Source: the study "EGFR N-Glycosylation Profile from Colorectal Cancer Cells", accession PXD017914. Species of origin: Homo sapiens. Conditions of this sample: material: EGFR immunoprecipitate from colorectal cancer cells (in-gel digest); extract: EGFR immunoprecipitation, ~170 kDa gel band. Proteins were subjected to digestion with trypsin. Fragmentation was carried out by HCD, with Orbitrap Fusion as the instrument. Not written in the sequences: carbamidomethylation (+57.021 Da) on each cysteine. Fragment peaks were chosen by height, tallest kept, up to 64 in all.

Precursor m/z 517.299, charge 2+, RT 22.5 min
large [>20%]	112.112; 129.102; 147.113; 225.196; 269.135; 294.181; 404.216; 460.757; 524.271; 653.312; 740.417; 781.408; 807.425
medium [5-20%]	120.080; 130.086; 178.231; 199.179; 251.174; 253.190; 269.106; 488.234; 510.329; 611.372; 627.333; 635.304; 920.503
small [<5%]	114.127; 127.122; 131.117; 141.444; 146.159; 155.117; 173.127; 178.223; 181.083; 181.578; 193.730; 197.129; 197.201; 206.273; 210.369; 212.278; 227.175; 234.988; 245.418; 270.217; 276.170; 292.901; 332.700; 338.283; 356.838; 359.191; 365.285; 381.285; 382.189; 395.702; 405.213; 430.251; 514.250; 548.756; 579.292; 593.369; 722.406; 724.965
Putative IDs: unknown
Precursor neutral mass: 1032.583 Da